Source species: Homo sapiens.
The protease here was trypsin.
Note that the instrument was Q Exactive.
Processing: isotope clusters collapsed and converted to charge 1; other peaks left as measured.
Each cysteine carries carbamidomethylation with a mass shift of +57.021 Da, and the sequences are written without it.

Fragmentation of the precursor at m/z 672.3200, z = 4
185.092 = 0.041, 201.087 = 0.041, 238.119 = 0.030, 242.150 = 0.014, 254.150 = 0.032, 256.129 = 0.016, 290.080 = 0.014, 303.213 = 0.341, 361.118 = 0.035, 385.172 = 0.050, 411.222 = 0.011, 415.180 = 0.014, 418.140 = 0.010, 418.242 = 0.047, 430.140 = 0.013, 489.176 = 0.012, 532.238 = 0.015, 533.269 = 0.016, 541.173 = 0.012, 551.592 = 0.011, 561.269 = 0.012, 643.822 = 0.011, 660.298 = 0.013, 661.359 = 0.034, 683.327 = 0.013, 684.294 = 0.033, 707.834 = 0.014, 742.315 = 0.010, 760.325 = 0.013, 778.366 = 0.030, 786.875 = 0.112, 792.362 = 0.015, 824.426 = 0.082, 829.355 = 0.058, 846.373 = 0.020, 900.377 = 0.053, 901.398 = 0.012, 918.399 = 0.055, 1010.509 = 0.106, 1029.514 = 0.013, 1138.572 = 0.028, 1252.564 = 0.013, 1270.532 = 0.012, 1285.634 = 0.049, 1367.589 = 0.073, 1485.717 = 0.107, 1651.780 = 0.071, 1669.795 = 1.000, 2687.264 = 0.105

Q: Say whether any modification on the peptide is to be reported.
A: Negative.

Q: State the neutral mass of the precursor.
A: Multiplying (m/z − 1.00728) by 4 gives a neutral mass of 2685.251 Da.

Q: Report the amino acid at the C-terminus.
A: That is arginine (R).

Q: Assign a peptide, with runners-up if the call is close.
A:
1) GTLQCEASAVPSAEFQWYKDDKR (0.99)

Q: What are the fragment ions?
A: int PS = 185.092, int EA = 201.087, int PSA-H2O = 238.119, int LQ = 242.150, b3-H2O+ = 254.150, int PSA = 256.129, int CE = 290.080, y2+ = 303.213, int CEA = 361.118, int PSAE = 385.172, int QCE = 418.140, y3+ = 418.242, int QCEA = 489.176, int PSAEF = 532.238, y4+ = 533.269, y8-NH3++ = 561.269, int PSAEFQ = 660.298, y5+ = 661.359, y10++ = 707.834, b7-H2O+ = 742.315, b7+ = 760.325, y12-NH3++ = 778.366, y12++ = 786.875, y6+ = 824.426, b8-H2O+ = 829.355, b9-H2O+ = 900.377, b9+ = 918.399, y7+ = 1010.509, y8+ = 1138.572, y9+ = 1285.634, y11+ = 1485.717, y13-H2O+ = 1651.780, y13+ = 1669.795

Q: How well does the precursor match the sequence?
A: From the calculated m/z, 672.3196, an error of +0.6 ppm follows.